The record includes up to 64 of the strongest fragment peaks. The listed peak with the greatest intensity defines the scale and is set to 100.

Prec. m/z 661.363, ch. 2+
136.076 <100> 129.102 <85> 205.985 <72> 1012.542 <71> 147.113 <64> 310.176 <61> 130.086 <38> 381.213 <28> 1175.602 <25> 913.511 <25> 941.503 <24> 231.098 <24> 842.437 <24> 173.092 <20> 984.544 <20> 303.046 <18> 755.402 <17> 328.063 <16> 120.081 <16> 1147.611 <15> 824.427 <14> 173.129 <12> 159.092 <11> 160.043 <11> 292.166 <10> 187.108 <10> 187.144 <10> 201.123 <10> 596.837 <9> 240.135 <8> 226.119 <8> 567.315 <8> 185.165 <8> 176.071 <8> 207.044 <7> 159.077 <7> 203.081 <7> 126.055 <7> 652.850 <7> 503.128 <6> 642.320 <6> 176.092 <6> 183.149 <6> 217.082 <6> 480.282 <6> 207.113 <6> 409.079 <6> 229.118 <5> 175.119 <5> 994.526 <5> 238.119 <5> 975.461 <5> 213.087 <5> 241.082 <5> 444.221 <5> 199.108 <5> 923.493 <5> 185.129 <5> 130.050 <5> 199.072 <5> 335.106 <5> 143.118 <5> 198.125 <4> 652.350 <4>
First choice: EERNLLSVAYK
Certainty: 0.99
PTMs: none; Intensity explained: 69%; Bonds covered: 7 of 10; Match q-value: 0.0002; Precursor neutral mass: 1320.711 Da; Peptide ends: one end was not made by the enzyme
Peak identities:
136.076 <100>(imm Y) 129.102 <85>(y1-H2O) 205.985 <72>(?) 1012.542 <71>(b9) 147.113 <64>(y1) 310.176 <61>(y2) 130.086 <38>(y1-NH3) 381.213 <28>(y3) 1175.602 <25>(b10) 913.511 <25>(a8) 941.503 <24>(b8) 231.098 <24>(a2) 842.437 <24>(b7) 173.092 <20>(?) 984.544 <20>(a9) 303.046 <18>(?) 755.402 <17>(b6) 328.063 <16>(?) 120.081 <16>(?) 1147.611 <15>(a10) 824.427 <14>(b7-H2O) 173.129 <12>(LS-CO internal) 159.092 <11>(?) 160.043 <11>(?) 292.166 <10>(y2-H2O) 187.108 <10>(SV internal) 187.144 <10>(?) 201.123 <10>(LS internal) 596.837 <9>(y10++) 240.135 <8>(?) 226.119 <8>(?) 567.315 <8>(y5) 185.165 <8>(?) 176.071 <8>(?) 207.044 <7>(?) 159.077 <7>(?) 203.081 <7>(?) 126.055 <7>(?) 652.850 <7>(prec-NH3++) 503.128 <6>(?) 642.320 <6>(b5) 176.092 <6>(?) 183.149 <6>(?) 217.082 <6>(?) 480.282 <6>(y4) 207.113 <6>(?) 409.079 <6>(?) 229.118 <5>(?) 175.119 <5>(?) 994.526 <5>(b9-H2O) 238.119 <5>(?) 975.461 <5>(?) 213.087 <5>(?) 241.082 <5>(b2-H2O) 444.221 <5>(?) 199.108 <5>(?) 923.493 <5>(b8-H2O) 185.129 <5>(?) 130.050 <5>(?) 199.072 <5>(?) 335.106 <5>(?) 143.118 <5>(?) 198.125 <4>(?) 652.350 <4>(prec-H2O++)

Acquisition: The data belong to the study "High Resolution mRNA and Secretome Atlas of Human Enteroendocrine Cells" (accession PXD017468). The sample was sourced from Homo sapiens. Conditioned medium collected 24 h after 10 µM forskolin stimulation; 10 kDa filtrate peptides desalted by C18 and SCX STAGE tips; nano-LC on Poroshell C18 (95 min gradient), Orbitrap HF-X, data-dependent top-15 HCD. Experimental condition: material: organoid conditioned medium; treatment: forskolin; dose: 10 µM; time: 24 h secretion after 5 days differentiation; extract: 10 kDa filtrate, endogenous peptides. The digesting enzyme was trypsin. The fragments were produced by HCD.